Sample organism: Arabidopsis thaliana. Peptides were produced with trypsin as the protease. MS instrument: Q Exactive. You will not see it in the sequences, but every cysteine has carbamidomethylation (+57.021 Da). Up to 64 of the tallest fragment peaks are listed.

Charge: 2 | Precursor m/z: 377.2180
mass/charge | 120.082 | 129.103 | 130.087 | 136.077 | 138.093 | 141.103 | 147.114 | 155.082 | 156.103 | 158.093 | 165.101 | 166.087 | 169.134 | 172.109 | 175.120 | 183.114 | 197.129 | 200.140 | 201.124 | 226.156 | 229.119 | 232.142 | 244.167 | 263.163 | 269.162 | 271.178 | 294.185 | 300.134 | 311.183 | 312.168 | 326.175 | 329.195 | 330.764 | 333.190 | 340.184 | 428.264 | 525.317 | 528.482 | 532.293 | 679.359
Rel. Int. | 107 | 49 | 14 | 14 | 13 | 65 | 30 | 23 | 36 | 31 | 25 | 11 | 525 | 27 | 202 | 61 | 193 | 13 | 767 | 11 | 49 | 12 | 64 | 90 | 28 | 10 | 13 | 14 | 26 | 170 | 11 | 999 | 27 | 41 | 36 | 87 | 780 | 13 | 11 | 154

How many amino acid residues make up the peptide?
7 amino acid residues.

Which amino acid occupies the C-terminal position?
That is arginine (R).

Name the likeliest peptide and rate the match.
DLPVPGR
How sure: 0.99

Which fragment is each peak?
155.08 internal PG
158.09 y1-NH3
169.13 internal PV-CO
175.12 y1
197.13 internal PV
201.12 a2
229.12 b2
232.14 y2
263.16 y5²⁺
294.19 internal PVP
311.18 y3-H2O
312.17 y3-NH3
326.18 b3
329.20 y3
428.26 y4
525.32 y5

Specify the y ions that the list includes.
y1, y2, y3, y4 and y5.